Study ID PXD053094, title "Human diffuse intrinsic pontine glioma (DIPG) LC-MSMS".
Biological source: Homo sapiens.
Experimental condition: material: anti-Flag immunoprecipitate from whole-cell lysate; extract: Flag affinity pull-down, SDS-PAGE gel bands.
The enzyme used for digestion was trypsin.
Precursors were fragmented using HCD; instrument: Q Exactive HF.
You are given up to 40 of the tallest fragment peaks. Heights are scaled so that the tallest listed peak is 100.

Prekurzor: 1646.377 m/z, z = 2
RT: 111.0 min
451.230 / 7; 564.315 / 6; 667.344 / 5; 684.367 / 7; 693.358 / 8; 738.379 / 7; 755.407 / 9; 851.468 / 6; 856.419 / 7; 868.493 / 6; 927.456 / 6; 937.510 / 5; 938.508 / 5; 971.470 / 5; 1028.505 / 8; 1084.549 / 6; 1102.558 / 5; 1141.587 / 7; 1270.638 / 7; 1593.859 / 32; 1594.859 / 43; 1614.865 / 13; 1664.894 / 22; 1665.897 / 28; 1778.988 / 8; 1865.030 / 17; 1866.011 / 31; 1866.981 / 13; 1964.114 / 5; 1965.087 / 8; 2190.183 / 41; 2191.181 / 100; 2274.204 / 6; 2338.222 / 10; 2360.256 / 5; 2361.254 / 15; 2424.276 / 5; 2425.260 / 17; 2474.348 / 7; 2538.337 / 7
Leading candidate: AASVINQALSM(ox)PEVSIAPLLELTAYEIFER - 99%
Modifications: oxidation on M11 | Chemical formula: C148H239N35O47S | Calculated monoisotopic mass: 3290.7108 Da | Explained intensity: 74% | Source protein: Nucleolar complex protein 4 homolog (NOC4L, Q9BVI4) | Residues: 452-481 | Measured neutral mass: 3290.739 Da | Order not shown by the fragments: A1-Q7, S10-M11, P12-V14, S15-I16, P18-L20, F28-R30
Peak annotations:
* 451.230 = y3
* 564.315 = y4
* 693.358 = y5
* 856.419 = y6
* 927.456 = y7
* 1028.505 = y8
* 1141.587 = y9
* 1270.638 = y10
* 1593.859 = y13
* 1664.894 = y14
* 1865.030 = y16
* 2190.183 = y19
* 2424.276 = y21
* 684.367 = b7
* 755.407 = b8
* 868.493 = b9
* 1102.558 = b11
* 2360.256 = y21-CH4SO
* 667.344 = b7-NH3
* 738.379 = b8-NH3
* 851.468 = b9-NH3
* 937.510 = b10-H2O
* 938.508 = b10-NH3
* 1084.549 = b11-H2O
* 1594.859 = y13 isotope
* 1665.897 = y14 isotope
* 2191.181 = y19 isotope